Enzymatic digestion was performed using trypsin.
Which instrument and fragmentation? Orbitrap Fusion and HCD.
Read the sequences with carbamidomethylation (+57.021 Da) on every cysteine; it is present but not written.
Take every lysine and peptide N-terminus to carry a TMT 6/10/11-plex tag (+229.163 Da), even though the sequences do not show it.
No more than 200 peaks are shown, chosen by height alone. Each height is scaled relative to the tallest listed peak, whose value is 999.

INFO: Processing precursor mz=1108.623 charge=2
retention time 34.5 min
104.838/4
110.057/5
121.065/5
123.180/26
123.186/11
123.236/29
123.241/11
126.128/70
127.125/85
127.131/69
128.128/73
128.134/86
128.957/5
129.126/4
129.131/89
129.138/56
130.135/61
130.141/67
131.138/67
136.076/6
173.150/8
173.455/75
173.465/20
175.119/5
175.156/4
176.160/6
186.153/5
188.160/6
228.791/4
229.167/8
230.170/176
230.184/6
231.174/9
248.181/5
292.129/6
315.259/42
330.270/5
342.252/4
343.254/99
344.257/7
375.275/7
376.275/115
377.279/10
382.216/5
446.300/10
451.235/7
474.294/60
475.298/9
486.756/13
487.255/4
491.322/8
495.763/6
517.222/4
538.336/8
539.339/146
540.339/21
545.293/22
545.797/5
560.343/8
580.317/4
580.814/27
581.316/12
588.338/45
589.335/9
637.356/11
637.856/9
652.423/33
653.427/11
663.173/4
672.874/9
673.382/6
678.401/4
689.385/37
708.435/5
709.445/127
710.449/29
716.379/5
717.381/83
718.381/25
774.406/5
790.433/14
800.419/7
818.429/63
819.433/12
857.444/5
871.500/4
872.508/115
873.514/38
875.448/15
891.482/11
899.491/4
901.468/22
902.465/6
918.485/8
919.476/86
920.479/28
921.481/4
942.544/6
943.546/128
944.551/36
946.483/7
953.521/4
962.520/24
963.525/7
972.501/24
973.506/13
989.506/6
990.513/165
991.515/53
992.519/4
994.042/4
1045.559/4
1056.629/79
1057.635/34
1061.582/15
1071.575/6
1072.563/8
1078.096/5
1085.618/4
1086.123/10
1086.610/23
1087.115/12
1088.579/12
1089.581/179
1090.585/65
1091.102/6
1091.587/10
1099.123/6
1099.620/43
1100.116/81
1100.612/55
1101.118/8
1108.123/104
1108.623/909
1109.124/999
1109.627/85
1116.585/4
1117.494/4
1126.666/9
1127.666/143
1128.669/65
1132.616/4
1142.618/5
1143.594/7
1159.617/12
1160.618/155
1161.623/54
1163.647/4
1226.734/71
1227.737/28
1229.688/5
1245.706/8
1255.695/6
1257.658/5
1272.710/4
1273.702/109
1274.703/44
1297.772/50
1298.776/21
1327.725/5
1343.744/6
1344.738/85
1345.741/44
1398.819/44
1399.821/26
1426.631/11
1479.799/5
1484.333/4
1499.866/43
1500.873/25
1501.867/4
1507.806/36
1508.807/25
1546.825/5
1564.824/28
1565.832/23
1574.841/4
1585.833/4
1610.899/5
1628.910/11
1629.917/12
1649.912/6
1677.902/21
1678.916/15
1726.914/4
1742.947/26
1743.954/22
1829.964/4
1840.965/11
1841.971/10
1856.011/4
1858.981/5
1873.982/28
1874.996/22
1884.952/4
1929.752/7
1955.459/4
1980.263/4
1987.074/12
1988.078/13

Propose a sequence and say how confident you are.
* LMNETTAVALAYGIYK 99%

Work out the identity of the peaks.
1109.12	precursor++ M+1
1108.62	precursor++
1089.58	b8
230.17	tag ion
990.51	b7
1160.62	b9
539.34	y2
1127.67	y8
943.55	y6
709.45	y4
376.28	y1
872.51	y5
1273.70	b10
343.25	b1
129.13	reporter ion
128.13	reporter ion
919.48	b6
1344.74	b11
1109.63	precursor++ M+2
127.13	reporter ion
717.38	b4
1100.12	precursor-NH3++
1056.63	y7
128.13	reporter ion
1226.73	y9
126.13	reporter ion
127.13	reporter ion
130.14	reporter ion
131.14	reporter ion
1090.59	b8 M+1
1128.67	y8 M+1
818.43	b5
130.14	reporter ion
474.29	b2
129.14	reporter ion
1100.61	precursor-NH3++ M+1
1161.62	b9 M+1
991.52	b7 M+1
1297.77	y10
588.34	b3
1398.82	y11
1274.70	b10 M+1
1345.74	b11 M+1
1099.62	precursor-H2O++
1499.87	y12
315.26	a1
873.51	y5 M+1
689.39	a4
1507.81	b12
944.55	y6 M+1
1057.64	y7 M+1
652.42	y3
710.45	y4 M+1
1227.74	y9 M+1
920.48	b6 M+1
1873.98	y15
1564.82	b13
1399.82	y11 M+1
1742.95	y14
1508.81	b12 M+1
718.38	b4 M+1
1500.87	y12 M+1
972.50	b7-H2O
962.52	a7
1565.83	b13 M+1
1875.00	y15 M+1
901.47	b6-H2O
1743.95	y14 M+1
540.34	y2 M+1
1677.90	b14
1298.78	y10 M+1
1061.58	a8
1678.92	b14 M+1
790.43	a5
973.51	b7-H2O M+1
1629.92	y13 M+1
819.43	b5 M+1
1840.97	b15
653.43	y3 M+1
891.48	a6
1628.91	y13
377.28	y1 M+1
446.30	a2
1841.97	b15 M+1
1091.59	b8 M+2
231.17	tag ion M+1
475.30	b2 M+1
1072.56	b8-NH3
560.34	a3
1245.71	a10
1101.12	precursor-NH3++ M+2
800.42	b5-H2O
344.26	b1 M+1
963.53	a7 M+1
1143.59	b9-NH3
292.13	int. AYG
1255.70	b10-H2O
136.08	imm. Y
1071.58	b8-H2O
1649.91	a14
902.47	b6-H2O M+1
1546.83	b13-H2O
1610.90	y13-H2O
1479.80	a12
1327.73	b11-NH3
1142.62	b9-H2O
921.48	b6 M+2
129.13	reporter ion
1132.62	a9
1501.87	y12 M+2
992.52	b7 M+2

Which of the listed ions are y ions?
y1, y2, y3, y4, y5, y6, y7, y8, y9, y10, y11, y12, y13, y14 and y15.

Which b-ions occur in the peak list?
b1, b2, b3, b4, b5, b6, b7, b8, b9, b10, b11, b12, b13, b14 and b15.